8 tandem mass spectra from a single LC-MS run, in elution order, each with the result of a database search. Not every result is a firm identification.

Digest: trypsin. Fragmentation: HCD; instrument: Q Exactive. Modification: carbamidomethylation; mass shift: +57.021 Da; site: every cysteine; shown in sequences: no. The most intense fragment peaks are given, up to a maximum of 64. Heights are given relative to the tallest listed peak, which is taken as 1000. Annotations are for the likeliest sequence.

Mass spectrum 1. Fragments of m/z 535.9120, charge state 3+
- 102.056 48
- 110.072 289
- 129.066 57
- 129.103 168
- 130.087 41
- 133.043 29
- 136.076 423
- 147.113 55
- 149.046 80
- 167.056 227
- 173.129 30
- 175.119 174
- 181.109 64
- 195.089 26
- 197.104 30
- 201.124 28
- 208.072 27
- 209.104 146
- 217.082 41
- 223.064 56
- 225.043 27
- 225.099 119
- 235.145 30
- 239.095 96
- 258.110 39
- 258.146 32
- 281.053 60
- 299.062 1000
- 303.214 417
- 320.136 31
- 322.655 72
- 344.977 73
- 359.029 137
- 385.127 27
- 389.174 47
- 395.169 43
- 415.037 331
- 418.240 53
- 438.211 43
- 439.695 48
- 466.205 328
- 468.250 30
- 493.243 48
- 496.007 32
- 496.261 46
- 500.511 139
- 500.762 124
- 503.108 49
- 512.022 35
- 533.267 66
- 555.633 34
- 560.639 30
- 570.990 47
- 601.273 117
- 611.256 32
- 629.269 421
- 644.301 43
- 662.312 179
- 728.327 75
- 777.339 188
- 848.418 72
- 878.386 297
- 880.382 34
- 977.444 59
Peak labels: 102.056 = Imm-E, 110.072 = Imm-H, 129.066 = int. GA, 136.076 = Imm-Y, 173.129 = int. VT-CO, 175.119 = y1, 181.109 = a2, 201.124 = int. VT, 209.104 = b2, 217.082 = int. TD, 258.110 = int. AEG, 303.214 = y2, 320.136 = b3-H2O, 322.655 = y5-H2O^2, 389.174 = y6^2, 395.169 = b4, 418.240 = y3, 438.211 = a5, 439.695 = y7^2, 466.205 = b5, 533.267 = y4, 601.273 = a6, 611.256 = b6-H2O, 629.269 = b6, 644.301 = y5-H2O, 662.312 = y5, 777.339 = y6, 878.386 = y7, 977.444 = y8
Leading candidate: HAEGAYVTDEDDKR
Est. probability: 0.99
Residues whose order the peaks leave open: H1-A2, E3-G4

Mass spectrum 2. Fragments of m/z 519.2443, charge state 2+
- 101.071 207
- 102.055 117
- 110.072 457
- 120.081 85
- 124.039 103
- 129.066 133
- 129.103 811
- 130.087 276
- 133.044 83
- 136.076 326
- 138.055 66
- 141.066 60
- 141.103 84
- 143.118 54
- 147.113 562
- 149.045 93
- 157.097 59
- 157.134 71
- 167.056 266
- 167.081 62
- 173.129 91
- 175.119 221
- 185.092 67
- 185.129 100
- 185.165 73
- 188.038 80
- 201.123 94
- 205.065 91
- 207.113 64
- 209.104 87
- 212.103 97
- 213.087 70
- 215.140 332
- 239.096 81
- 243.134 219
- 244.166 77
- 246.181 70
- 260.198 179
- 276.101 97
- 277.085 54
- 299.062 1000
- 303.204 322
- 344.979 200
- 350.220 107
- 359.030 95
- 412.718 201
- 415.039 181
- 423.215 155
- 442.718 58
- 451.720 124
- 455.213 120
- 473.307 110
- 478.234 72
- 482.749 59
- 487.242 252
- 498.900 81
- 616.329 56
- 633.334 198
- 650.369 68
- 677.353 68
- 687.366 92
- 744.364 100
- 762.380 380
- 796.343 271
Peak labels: 101.071 = a2, 102.055 = Imm-E, 129.066 = b2, 129.103 = y1-H2O, 130.087 = y1-NH3, 133.044 = Imm-C(cam), 147.113 = y1, 212.103 = b3-CH4SO, 246.181 = y2, 276.101 = b3, 303.204 = y3, 423.215 = y8-CH4SO^2, 455.213 = y8^2, 473.307 = y5, 487.242 = precursor-CH4SO^2, 633.334 = y6, 744.364 = y7-H2O, 762.380 = y7
Leading candidate: AGM[Oxidation]ECGIGVK
Est. probability: 0.99
Residues whose order the peaks leave open: A1-G2, G6-I7

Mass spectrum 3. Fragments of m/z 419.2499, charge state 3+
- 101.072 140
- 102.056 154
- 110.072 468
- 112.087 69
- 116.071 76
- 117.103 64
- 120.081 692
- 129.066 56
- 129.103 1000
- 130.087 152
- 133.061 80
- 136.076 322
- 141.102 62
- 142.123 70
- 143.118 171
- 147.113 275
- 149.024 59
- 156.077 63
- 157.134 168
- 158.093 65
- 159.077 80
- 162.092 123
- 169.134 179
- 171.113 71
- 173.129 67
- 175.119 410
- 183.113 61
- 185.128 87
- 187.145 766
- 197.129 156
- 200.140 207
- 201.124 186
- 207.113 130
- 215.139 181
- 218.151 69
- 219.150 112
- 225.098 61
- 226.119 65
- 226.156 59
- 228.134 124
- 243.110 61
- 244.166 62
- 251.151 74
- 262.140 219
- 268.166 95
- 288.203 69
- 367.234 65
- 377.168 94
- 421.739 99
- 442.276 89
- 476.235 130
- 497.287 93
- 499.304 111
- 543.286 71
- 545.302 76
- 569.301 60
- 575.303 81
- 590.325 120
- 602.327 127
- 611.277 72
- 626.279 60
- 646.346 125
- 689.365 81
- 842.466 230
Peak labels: 129.103 = y1-H2O, 130.087 = y1-NH3, 147.113 = y1, 187.145 = a2, 197.129 = b2-H2O, 215.139 = b2, 262.140 = y2, 268.166 = b3-H2O, 367.234 = int. PVAV, 377.168 = y3, 421.739 = y8^2, 476.235 = y4, 575.303 = y5, 646.346 = y6, 842.466 = y8
Leading candidate: TIAKPVAVVDDK
Est. probability: 0.99
Residues whose order the peaks leave open: T1-I2, A3-K4, P5-V6

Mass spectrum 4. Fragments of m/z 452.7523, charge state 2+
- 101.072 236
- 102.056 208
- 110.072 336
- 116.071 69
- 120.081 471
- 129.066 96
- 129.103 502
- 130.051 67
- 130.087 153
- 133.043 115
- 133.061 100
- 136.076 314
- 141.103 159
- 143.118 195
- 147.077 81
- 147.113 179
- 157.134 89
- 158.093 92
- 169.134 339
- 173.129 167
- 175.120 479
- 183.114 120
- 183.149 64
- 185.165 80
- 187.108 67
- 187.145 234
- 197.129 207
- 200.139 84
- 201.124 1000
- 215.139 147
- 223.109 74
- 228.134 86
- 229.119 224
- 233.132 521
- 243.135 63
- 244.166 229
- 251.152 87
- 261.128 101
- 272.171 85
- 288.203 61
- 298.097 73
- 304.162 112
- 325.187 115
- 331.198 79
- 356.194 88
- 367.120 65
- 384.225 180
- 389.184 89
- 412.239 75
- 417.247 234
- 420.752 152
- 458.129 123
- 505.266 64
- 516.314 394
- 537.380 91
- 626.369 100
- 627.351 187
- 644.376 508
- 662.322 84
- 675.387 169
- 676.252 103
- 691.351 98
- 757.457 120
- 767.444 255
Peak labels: 101.072 = Imm-Q, 102.056 = Imm-E, 158.093 = y1-NH3, 175.120 = y1, 197.129 = b2-CH4SO, 233.132 = a2, 261.128 = b2, 304.162 = y2, 325.187 = b3-CH4SO, 389.184 = b3, 417.247 = y3, 420.752 = precursor-CH4SO^2, 516.314 = y4, 626.369 = y5-H2O, 627.351 = y5-NH3, 644.376 = y5, 757.457 = y6
Leading candidate: M[Oxidation]LQVIER
Est. probability: 0.99
Residues whose order the peaks leave open: none

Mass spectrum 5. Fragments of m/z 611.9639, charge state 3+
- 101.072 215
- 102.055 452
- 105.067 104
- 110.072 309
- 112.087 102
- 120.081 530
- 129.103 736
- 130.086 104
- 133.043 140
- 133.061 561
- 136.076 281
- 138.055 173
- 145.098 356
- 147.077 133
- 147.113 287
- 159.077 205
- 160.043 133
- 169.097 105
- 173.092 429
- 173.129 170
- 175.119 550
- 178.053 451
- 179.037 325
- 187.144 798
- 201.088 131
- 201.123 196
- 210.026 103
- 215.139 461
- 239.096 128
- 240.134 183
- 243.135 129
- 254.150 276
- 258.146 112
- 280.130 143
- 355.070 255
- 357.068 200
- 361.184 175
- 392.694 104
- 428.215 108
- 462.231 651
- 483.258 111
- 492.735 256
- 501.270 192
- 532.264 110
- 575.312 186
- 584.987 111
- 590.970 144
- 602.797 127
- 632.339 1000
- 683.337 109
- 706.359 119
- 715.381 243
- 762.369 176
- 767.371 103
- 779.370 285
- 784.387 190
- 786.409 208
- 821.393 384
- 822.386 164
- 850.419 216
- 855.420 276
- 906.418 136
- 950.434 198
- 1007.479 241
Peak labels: 102.055 = Imm-E, 112.087 = Imm-R-NH3, 145.098 = a2, 173.092 = b2, 175.119 = y1, 361.184 = y3, 392.694 = b8^2, 428.215 = b9^2, 462.231 = y4, 483.258 = b5-H2O, 492.735 = b10^2, 501.270 = b5, 575.312 = y5, 632.339 = y6, 779.370 = y7, 784.387 = b8, 786.409 = y8-CH4SO, 822.386 = y16-H2O^2, 850.419 = y8, 855.420 = b9
Leading candidate: TAEKAPDAAEAM[Oxidation]GITADR
Est. probability: 0.99
Residues whose order the peaks leave open: T1-A2, E3-A5, P6-A8, A16-D17

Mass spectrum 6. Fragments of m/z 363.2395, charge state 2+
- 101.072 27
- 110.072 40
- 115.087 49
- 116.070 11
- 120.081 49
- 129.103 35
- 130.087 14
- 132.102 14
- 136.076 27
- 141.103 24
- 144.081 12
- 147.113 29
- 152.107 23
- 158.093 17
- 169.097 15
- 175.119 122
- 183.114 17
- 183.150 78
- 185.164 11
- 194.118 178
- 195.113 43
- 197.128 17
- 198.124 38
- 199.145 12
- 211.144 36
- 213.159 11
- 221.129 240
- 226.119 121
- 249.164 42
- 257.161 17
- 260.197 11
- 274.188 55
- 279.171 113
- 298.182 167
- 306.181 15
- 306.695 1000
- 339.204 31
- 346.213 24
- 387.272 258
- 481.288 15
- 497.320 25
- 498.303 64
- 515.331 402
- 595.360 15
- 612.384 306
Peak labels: 158.093 = y1-NH3, 175.119 = y1, 183.150 = a2, 211.144 = b2, 298.182 = y6-NH3^2, 306.695 = y6^2, 498.303 = y5-NH3, 515.331 = y5, 595.360 = y6-NH3, 612.384 = y6
Leading candidate: IPGIGLR
Est. probability: 0.45
Alternatives: another sequence or form [0.55]

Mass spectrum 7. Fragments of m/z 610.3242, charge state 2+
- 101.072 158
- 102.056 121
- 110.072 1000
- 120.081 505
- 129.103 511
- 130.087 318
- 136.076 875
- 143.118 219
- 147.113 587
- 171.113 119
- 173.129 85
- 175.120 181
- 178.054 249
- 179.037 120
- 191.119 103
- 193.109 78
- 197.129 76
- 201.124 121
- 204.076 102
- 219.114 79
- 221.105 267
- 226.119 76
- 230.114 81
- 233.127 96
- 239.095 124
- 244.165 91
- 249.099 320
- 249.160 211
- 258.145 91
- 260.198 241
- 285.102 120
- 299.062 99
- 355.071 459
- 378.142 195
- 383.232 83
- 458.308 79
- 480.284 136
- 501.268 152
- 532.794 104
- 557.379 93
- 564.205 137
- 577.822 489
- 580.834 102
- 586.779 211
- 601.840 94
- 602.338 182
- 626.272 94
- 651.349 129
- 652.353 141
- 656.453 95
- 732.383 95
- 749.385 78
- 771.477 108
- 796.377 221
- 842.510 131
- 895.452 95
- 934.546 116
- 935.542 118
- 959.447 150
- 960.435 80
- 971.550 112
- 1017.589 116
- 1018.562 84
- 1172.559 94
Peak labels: 101.072 = Imm-Q, 102.056 = Imm-E, 110.072 = Imm-H, 175.120 = y1, 221.105 = a2, 249.099 = b2, 378.142 = b3, 458.308 = y4, 557.379 = y5, 564.205 = b5, 656.453 = y6, 771.477 = y7, 842.510 = y8, 971.550 = y9
Leading candidate: [Gln->pyro-Glu]-QHEADVVVLAR
Est. probability: 0.90
Residues whose order the peaks leave open: Q1-H2, V8-A10

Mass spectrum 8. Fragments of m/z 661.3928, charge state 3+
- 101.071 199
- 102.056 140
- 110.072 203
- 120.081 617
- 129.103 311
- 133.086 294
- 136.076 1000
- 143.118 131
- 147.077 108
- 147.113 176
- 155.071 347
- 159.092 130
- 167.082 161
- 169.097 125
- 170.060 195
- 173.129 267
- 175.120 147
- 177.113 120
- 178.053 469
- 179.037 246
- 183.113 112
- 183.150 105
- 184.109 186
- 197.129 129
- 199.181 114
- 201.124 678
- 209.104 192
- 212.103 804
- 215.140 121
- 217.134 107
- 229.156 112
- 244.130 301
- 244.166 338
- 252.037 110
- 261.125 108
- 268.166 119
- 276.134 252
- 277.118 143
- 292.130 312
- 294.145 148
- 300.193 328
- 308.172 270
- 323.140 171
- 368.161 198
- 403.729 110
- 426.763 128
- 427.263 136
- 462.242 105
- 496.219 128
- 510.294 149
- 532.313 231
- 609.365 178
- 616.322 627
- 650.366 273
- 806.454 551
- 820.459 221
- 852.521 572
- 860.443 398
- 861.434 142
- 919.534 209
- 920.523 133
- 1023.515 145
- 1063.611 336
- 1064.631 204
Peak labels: 101.071 = Imm-Q, 102.056 = Imm-E, 110.072 = Imm-H, 129.103 = y1-H2O, 147.113 = y1, 209.104 = b2, 244.166 = y2, 268.166 = int. GLP, 308.172 = b3, 403.729 = b8^2, 426.763 = y8^2, 427.263 = y8^2 isotope, 510.294 = int. PAVLE, 532.313 = y10^2, 609.365 = int. PAVLEV, 650.366 = b6, 806.454 = b8, 820.459 = b16^2, 852.521 = y8, 919.534 = b9, 1063.611 = y10
Leading candidate: AHVLTQVGLPNPAVLEVPK
Est. probability: 0.99
Residues whose order the peaks leave open: A1-H2, L4-Q6, V7-G8, P10-N11, P12-E16